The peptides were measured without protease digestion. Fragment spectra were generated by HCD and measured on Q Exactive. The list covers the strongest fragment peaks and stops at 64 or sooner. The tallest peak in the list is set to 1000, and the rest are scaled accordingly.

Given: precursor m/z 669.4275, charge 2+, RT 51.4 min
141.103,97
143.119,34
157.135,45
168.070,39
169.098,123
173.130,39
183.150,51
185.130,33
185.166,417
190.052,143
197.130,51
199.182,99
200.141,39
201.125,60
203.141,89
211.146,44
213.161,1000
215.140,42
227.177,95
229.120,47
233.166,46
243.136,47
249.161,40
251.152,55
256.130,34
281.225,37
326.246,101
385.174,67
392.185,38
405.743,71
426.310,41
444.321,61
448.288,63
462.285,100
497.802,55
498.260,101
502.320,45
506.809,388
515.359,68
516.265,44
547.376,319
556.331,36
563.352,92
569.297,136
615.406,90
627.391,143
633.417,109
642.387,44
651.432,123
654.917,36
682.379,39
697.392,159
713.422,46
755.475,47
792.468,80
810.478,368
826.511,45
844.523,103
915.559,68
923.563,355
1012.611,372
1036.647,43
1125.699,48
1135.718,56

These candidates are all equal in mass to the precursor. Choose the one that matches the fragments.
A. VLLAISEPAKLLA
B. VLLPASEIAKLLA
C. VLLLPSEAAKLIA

Best fit: B
b and y ions that find a matching peak: 10 for A, 12 for B and 10 for C.

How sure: very high
Fragment assignments:
| m/z | ion |
|---|---|
| 203.141 | y2+ |
| 444.321 | y4+ |
| 515.359 | y5+ |
| 844.523 | y8+ |
| 915.559 | y9+ |
| 1012.611 | y10+ |
| 506.809 | y10++ |
| 1125.699 | y11+ |
| 563.352 | y11++ |
| 213.161 | b2+ |
| 326.246 | b3+ |
| 1135.718 | b11+ |
| 185.130 | y2-H2O+ |
| 426.310 | y4-H2O+ |
| 826.511 | y8-H2O+ |
| 497.802 | y10-H2O++ |
| 185.166 | a2+ |
| 141.103 | PA-CO internal |
| 169.098 | PA internal |
| 183.150 | LP-CO internal |
| 199.182 | LL-CO internal |
| 200.141 | AK internal |
| 211.146 | LP internal |
| 215.140 | EI-CO internal |
| 227.177 | LL internal |
| 243.136 | EI internal |
| 256.130 | PAS internal |
| 385.174 | PASE internal |
| 498.260 | PASEI internal |
| 569.297 | PASEIA internal |